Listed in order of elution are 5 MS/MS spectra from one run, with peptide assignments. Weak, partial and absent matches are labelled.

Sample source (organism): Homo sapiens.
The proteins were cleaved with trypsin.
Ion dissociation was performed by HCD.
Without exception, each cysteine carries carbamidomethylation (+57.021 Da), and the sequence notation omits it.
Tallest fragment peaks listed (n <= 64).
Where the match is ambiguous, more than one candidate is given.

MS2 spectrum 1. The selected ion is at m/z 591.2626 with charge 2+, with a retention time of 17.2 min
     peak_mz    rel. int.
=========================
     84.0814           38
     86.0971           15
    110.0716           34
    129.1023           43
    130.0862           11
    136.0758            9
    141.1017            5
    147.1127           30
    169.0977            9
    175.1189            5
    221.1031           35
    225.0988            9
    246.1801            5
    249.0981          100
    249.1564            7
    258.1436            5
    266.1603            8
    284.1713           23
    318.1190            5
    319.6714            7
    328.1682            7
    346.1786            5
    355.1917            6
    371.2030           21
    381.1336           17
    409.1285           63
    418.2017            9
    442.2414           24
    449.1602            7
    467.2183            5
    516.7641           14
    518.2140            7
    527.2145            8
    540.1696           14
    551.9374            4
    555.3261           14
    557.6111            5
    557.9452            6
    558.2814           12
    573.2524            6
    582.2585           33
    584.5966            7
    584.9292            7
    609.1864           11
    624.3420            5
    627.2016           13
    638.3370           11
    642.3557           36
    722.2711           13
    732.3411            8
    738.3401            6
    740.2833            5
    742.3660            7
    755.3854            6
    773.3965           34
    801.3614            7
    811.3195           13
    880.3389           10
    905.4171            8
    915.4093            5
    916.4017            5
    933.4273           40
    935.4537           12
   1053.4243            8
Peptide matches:
#1 (pyro)-QHCMSLASHK	99%
Modified residues: cyclisation to pyroglutamate on the N-terminus | Calculated mass: 1180.5117 Da | Explained intensity: 76% | Stretches of unproven order: Q1-H2
What each peak is: 147.1127 is y1 | 284.1713 is y2 | 371.2030 is y3 | 442.2414 is y4 | 555.3261 is y5 | 642.3557 is y6 | 773.3965 is y7 | 933.4273 is y8 | 467.2183 is y8^2 | 249.0981 is b2 | 409.1285 is b3 | 540.1696 is b4 | 627.2016 is b5 | 740.2833 is b6 | 811.3195 is b7 | 518.2140 is b9^2 | 129.1023 is y1-H2O | 130.0862 is y1-NH3 | 266.1603 is y2-H2O | 624.3420 is y6-H2O | 755.3854 is y7-H2O | 915.4093 is y8-H2O | 916.4017 is y8-NH3 | 609.1864 is b5-H2O | 722.2711 is b6-H2O | 880.3389 is b8-H2O | 221.1031 is a2 | 381.1336 is a3 | 582.2585 is precursor-H2O^2 | 225.0988 is int. SH | 84.0814 is immonium K-NH3 | 86.0971 is immonium L/I | 110.0716 is immonium H

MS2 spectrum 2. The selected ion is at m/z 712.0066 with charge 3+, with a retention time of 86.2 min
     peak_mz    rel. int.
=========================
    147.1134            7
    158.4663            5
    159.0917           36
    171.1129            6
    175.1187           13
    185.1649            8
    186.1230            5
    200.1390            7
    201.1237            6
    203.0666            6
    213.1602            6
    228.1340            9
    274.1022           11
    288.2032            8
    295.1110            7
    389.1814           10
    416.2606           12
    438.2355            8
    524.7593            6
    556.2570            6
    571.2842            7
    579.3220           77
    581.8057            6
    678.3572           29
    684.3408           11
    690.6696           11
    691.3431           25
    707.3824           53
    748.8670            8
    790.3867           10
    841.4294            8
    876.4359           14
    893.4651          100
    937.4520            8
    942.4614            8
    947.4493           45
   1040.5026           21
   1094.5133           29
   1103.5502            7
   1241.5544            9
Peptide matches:
#1 KVEFEQADFM(ox)WQYQLR	99%
Modified residues: oxidation on M10 | Calculated mass: 2132.9990 Da | Explained intensity: 65% | Stretches of unproven order: K1-D8
What each peak is: 175.1187 is y1 | 288.2032 is y2 | 416.2606 is y3 | 579.3220 is y4 | 707.3824 is y5 | 893.4651 is y6 | 1040.5026 is y7 | 947.4493 is b8 | 1094.5133 is b9 | 1241.5544 is b10 | 876.4359 is y6-NH3 | 690.6696 is precursor-CH4SO^3 | 295.1110 is int. FM(ox) | 159.0917 is immonium W

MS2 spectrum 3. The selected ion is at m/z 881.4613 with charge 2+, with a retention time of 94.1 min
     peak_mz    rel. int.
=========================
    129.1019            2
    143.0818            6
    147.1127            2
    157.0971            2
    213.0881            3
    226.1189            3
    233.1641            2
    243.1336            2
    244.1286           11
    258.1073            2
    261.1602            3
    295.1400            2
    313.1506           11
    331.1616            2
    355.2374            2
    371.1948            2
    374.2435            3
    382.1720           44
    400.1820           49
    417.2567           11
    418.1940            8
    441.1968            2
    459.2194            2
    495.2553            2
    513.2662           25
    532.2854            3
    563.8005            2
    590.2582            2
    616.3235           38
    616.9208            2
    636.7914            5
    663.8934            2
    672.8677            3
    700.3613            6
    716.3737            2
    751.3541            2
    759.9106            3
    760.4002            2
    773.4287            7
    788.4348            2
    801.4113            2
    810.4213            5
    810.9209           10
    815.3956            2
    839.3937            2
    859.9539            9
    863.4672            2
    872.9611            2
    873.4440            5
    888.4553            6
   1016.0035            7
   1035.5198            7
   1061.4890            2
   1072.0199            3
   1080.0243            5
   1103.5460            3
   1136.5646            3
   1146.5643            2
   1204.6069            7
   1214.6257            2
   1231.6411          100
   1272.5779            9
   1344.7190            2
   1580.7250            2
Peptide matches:
#1 (carb)-VTSSIPVFDLQDGGRK	99%
Modified residues: carbamylation on the N-terminus | Calculated mass: 1760.9057 Da | Explained intensity: 67% | Stretches of unproven order: P6-V7, L10-Q11, G13-R15
What each peak is: 147.1127 is y1 | 417.2567 is y4 | 532.2854 is y5 | 773.4287 is y7 | 888.4553 is y8 | 1035.5198 is y9 | 1231.6411 is y11 | 616.3235 is y11^2 | 1344.7190 is y12 | 672.8677 is y12^2 | 716.3737 is y13^2 | 810.4213 is y15^2 | 143.0818 is b1 | 244.1286 is b2 | 331.1616 is b3 | 418.1940 is b4 | 129.1019 is y1-H2O | 1214.6257 is y11-NH3 | 801.4113 is y15-H2O^2 | 226.1189 is b2-H2O | 313.1506 is b3-H2O | 400.1820 is b4-H2O | 513.2662 is b5-H2O | 700.3613 is int. PVFDLQ | 810.9209 is y15^2 13C

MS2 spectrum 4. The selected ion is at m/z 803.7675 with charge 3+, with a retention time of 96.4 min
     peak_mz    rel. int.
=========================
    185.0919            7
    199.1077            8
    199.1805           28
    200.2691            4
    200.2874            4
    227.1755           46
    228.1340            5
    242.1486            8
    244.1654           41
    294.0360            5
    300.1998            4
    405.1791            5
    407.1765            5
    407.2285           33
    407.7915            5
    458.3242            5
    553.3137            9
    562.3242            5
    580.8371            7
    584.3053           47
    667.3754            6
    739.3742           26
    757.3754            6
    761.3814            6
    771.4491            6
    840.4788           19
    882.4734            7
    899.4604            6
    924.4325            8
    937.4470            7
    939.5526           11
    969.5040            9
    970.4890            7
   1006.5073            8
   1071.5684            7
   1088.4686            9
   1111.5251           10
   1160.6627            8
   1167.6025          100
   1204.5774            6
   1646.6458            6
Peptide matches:
#1 LIIQSN(deam)GLVTTTPTSSQFLYPK	80%
#2 LIIQ(deam)SNGLVTTTPTSSQFLYPK	10%
What each peak is (first sequence): 244.1654 is y2 | 407.2285 is y3 | 667.3754 is y5 | 882.4734 is y7 | 969.5040 is y8 | 1167.6025 is y10 | 584.3053 is y10^2 | 227.1755 is b2 | 840.4788 is b8 | 939.5526 is b9 | 199.1805 is a2 | 199.1077 is int. TP | 242.1486 is int. IQ

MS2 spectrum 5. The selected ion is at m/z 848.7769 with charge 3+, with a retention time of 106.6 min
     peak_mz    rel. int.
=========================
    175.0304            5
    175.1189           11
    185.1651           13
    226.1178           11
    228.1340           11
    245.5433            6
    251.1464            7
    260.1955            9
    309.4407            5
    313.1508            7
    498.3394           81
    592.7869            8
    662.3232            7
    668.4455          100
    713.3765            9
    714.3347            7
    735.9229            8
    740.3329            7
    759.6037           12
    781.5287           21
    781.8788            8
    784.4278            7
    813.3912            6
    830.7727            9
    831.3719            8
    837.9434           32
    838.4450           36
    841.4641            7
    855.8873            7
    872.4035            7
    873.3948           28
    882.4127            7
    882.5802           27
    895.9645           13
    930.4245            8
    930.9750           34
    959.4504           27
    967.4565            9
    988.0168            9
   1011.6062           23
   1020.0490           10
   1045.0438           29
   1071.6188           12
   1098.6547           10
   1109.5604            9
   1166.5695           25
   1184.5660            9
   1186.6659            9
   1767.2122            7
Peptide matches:
#1 FPHLTFESPQSSSSETLGIPLIR picked at isotope +1	90%
Modified residues: none | Calculated mass: 2542.3068 Da | Explained intensity: 53% | Stretches of unproven order: F1-S8, P9-Q10, G18-I19, P20-I22
What each peak is: 175.1189 is y1 | 498.3394 is y4 | 668.4455 is y6 | 781.5287 is y7 | 882.5802 is y8 | 1011.6062 is y9 | 1098.6547 is y10 | 959.4504 is b8 | 1184.5660 is b10 | 592.7869 is b10^2 | 831.3719 is b15^2 | 784.4278 is y15-NH3^2 | 1166.5695 is b10-H2O | 714.3347 is b13-H2O^2 | 873.3948 is b16-NH3^2 | 226.1178 is int. PQ | 313.1508 is int. SPQ